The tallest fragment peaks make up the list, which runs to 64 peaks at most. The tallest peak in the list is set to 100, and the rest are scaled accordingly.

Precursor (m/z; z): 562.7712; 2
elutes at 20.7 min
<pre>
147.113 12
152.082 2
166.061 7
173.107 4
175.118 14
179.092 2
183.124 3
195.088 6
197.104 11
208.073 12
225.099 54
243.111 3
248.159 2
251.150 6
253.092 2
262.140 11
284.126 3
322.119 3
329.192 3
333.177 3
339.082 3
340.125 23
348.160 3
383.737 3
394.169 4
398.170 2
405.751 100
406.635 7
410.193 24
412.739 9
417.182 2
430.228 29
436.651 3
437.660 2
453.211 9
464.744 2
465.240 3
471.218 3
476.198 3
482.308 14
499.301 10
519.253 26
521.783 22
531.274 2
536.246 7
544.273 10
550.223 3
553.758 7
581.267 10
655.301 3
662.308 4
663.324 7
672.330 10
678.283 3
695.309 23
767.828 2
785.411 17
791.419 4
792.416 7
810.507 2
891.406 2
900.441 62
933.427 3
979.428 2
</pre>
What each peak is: 147.113 -> y1, 262.140 -> y2, 333.177 -> y3, 430.228 -> y4, 544.273 -> y5, 672.330 -> y6, 785.411 -> y7, 900.441 -> y8, 519.253 -> y9(2+), 225.099 -> b2, 340.125 -> b3, 453.211 -> b4, 581.267 -> b5, 695.309 -> b6, 348.160 -> b6(2+), 655.301 -> y6-17, 678.283 -> b6-17, 197.104 -> a2, 253.092 -> int(HD), 284.126 -> int(PAD), 398.170 -> int(NPAD), 471.218 -> int(DLQN)
Likeliest peptide: SHDLQNPADK
Estimated confidence: 0.99
Molecular formula: C46H73N15O18
Intensity explained: 50%
Cleavages seen: 9 of 9
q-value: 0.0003
Order taken from the database: none

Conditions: The sample material stems from Arabidopsis thaliana. GSrhino tag affinity purification on IgG magnetic beads from total protein extracts (some with DSP cross-linking or digitonin, or TAP), on-bead or in-solution Trypsin/Lys-C digestion, label-free LC-MS/MS on LTQ Orbitrap Velos or Q Exactive. The protease here was trypsin.